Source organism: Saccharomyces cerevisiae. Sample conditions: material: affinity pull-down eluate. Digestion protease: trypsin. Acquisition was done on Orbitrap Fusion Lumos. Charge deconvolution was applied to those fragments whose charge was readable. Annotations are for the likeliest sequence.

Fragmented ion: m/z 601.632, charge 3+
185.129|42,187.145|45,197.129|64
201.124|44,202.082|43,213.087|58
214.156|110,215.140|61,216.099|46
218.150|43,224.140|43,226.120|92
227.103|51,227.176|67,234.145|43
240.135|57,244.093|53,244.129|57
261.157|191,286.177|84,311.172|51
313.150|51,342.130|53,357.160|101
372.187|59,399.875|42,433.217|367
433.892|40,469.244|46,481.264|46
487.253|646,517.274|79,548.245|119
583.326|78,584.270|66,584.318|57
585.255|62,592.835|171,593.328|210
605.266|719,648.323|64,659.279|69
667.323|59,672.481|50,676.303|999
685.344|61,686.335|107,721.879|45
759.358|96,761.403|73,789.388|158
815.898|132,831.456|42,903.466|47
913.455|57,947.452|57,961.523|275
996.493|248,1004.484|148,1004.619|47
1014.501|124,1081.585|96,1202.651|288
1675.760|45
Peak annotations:
y4: 433.22
y5: 548.25
y6: 605.27
y7: 676.30
y8: 789.39
y10: 947.45
y11: 1004.48
b2: 202.08
b6: 686.34
b9: 913.46
b10: 1014.50
y7-NH3: 659.28
b3-NH3: 313.15
b10-H2O: 996.49
internal-IA: 185.13
internal-TI-CO: 187.15
internal-TI-H2O: 197.13
internal-TI: 215.14
internal-GGT: 216.10
internal-AGD: 244.09
internal-TIA: 286.18
internal-PMQ: 357.16
Peptide call: SNKPMQLGGTIAGDSGNR (high, 99%)
Modifications: none | Chemical formula: C72H123N25O27S | Share of listed intensity explained: 49% | Bonds covered: 10 of 17 | Measured neutral mass: 1801.874 Da | Order taken from the database: S1-N2, K3-Q6, S15-R18